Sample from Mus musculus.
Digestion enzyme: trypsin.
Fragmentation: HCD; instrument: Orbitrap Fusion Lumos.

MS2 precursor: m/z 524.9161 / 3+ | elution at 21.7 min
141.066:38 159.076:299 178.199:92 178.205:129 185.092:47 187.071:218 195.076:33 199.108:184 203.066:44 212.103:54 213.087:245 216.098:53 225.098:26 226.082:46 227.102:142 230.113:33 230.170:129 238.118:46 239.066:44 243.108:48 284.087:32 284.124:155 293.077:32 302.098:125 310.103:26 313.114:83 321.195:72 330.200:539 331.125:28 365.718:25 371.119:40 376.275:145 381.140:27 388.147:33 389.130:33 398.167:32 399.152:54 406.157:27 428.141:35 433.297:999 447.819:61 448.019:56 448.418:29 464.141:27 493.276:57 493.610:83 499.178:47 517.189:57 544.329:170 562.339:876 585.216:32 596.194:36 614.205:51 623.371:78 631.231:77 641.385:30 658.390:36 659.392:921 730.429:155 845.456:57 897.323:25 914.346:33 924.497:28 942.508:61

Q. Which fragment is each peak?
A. 376.275 is y1; 433.297 is y2; 562.339 is y3; 659.392 is y4; 330.200 is y4²⁺; 730.429 is y5; 365.718 is y5²⁺; 845.456 is y6; 942.508 is y7; 187.071 is b2; 302.098 is b3; 389.130 is b4; 517.189 is b5; 631.231 is b6; 914.346 is b9; 544.329 is y3-H2O; 641.385 is y4-H2O; 321.195 is y4-H2O²⁺; 924.497 is y7-H2O; 284.087 is b3-H2O; 371.119 is b4-H2O; 499.178 is b5-H2O; 614.205 is b6-NH3; 897.323 is b9-NH3; 159.076 is a2; 185.092 is internal PD-CO; 199.108 is internal PE-CO; 203.066 is internal DS; 212.103 is internal NP; 213.087 is internal PD; 216.098 is internal SQ; 227.102 is internal PE; 243.108 is internal QN; 284.124 is internal PDA; 313.114 is internal DSQ-H2O; 331.125 is internal DSQ; 398.167 is internal NPDA; 230.170 is whole tag

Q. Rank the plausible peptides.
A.
* DADSQNPDAPEGK[TMT6plex]: 99%